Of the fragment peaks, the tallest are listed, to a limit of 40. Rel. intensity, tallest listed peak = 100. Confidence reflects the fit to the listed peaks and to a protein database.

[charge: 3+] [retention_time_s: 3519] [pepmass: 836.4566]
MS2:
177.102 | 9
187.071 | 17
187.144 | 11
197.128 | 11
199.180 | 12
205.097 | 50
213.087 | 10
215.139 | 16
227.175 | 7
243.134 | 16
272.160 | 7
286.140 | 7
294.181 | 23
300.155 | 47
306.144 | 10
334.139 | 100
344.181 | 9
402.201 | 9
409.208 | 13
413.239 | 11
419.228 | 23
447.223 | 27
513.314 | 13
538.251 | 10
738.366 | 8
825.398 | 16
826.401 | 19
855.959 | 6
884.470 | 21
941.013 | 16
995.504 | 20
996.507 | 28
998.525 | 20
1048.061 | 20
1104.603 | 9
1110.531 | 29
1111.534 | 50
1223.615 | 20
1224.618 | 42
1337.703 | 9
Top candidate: DAIIVDLGSNAEAVILREDQLPR
ID confidence: high
Other contenders: n/a
Mods: none
Elemental formula: C108H183N31O37
Monoisotopic mass: 2506.3391 Da
Mass error: +3.5 ppm
Intensity explained: 22%
Bonds covered: 7 of 22
Protein: Transcription termination/antitermination protein NusA (nusA, B6ENE1)
Measured neutral mass: 2506.348 Da
Stretches of unproven order: D1-A2, V5-D6, L7-G8, N10-D19, Q20-R23
Fragment assignments:
187.071 b2
272.160 a3
286.140 int. DLG
300.155 b3
413.239 b4
513.314 y4
855.959 y15++
884.470 b9
941.013 y17++
1048.061 y19++
1104.603 y20++
Apparently also in the isolation window: FGEIIDGLSSLEDFK (2+), giving b2 205.097, y2 294.181, b3 334.139, y3 409.208, b4 447.223, y4 538.251, y6 738.366, y7 825.398, y9 995.504, y10 1110.531, y11 1223.615

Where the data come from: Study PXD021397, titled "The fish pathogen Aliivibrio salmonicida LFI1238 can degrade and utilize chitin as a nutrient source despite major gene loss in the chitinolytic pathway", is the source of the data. Origin (species): Aliivibrio salmonicida LFI1238. Proteins were cut into peptides with trypsin. The fragmentation method was HCD, and the measurements were made on Q Exactive.